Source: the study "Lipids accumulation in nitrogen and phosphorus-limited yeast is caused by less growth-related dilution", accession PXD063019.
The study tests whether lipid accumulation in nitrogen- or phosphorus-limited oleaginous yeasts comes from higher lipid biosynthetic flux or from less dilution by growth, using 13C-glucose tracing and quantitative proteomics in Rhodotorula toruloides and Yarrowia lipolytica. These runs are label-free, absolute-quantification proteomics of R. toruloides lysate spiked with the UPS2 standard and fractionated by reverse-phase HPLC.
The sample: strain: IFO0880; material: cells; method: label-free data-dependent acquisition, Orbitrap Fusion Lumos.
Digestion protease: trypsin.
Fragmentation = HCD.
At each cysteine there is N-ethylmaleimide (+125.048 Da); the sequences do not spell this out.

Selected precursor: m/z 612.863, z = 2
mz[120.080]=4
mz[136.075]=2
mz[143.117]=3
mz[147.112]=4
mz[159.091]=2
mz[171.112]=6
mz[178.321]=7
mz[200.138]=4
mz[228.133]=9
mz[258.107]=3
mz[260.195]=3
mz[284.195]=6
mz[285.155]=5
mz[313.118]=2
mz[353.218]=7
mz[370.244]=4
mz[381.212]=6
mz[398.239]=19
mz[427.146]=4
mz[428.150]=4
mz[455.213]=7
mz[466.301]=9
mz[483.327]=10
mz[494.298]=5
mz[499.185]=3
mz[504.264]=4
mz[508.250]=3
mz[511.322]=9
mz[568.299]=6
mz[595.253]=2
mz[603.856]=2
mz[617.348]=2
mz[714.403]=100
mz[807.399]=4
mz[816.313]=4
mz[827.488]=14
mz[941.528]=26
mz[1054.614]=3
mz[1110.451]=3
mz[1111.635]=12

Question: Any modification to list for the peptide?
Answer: Yes, record deamidation on N8.

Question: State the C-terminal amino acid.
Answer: Lysine, K.

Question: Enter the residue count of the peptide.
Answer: Length: 11 residues.

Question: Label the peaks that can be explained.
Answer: 143.117 a2, 147.112 y1, 171.112 b2, 200.138 int LN-CO, 228.133 int LN, 260.195 y2, 284.195 b3, 285.155 int GLN, 370.244 a4, 381.212 b4-NH3, 398.239 b4, 455.213 int PLN[Deamidated]E, 483.327 a5, 494.298 b5-NH3, 504.264 y4, 511.322 b5, 568.299 int PLN[Deamidated]EI, 603.856 precursor-H2O 2+, 617.348 y5, 714.403 y6, 827.488 y7, 941.528 y8, 1054.614 y9, 1111.635 y10

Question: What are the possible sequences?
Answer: LGLNIPLN[Deamidated]EIK (0.95)

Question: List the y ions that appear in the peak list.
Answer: y1, y2, y4, y5, y6, y7, y8, y9 and y10.

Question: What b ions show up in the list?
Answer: b2, b3, b4 and b5.

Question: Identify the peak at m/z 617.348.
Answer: The ion observed at m/z 617.348 is y5. It represents the last 5 residues (LNEIK), charge 1+.

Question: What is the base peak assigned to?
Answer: The annotation at m/z 714.403 is y6, which stands for the last 6 residues (PLNEIK), charge 1+.